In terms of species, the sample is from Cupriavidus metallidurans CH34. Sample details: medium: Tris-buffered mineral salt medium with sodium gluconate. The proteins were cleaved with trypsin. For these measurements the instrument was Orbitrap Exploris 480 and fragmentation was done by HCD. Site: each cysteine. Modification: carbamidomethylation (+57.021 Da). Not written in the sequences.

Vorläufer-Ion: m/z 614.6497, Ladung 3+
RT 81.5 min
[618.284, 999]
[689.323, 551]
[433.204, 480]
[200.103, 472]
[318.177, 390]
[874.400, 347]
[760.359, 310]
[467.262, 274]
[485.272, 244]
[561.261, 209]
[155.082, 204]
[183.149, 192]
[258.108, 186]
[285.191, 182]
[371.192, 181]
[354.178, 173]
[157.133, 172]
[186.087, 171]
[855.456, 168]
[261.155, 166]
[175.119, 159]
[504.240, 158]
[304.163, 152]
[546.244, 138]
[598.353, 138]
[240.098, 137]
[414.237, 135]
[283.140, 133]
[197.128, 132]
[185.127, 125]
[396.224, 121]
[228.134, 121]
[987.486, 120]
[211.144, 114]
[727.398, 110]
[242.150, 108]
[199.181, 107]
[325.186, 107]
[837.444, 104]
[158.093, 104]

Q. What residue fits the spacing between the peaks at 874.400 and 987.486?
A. The peaks are 113.086 apart, matching leucine or isoleucine (L/I) with residue mass 113.084.

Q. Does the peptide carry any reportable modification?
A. Yes, namely deamidation on N17.

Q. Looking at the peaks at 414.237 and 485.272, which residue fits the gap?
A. gap=71.035; residue=alanine (A); residue mass=71.037

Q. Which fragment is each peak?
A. [(261.155, "y2"), (318.177, "y3"), (433.204, "y4"), (504.240, "y5"), (561.261, "y6"), (618.284, "y7"), (689.323, "y8"), (760.359, "y9"), (874.400, "y10"), (987.486, "y11"), (200.103, "b3"), (414.237, "b5"), (485.272, "b6"), (598.353, "b7"), (727.398, "b8"), (855.456, "b9"), (396.224, "b5-H2O"), (467.262, "b6-H2O"), (837.444, "b9-H2O"), (157.133, "internal AL-CO"), (158.093, "internal NA-CO"), (185.127, "internal AL"), (186.087, "internal NA"), (228.134, "internal IN"), (240.098, "internal EQ-H2O"), (242.150, "internal QI"), (258.108, "internal EQ"), (371.192, "internal IEQ")]

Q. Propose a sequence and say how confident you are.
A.
1. AGALTAIEQINAAGGAN[Deamidated]GNK: 0.99

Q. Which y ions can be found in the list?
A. y2, y3, y4, y5, y6, y7, y8, y9, y10 and y11.

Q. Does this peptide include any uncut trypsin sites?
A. None.

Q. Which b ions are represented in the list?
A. b3, b5, b6, b7, b8 and b9.

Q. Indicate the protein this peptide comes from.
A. Leucine/isoleucine/valine transporter subunit, periplasmic-binding component of ABC superfamily (livK1, Q1LKG9), residues 52 to 71.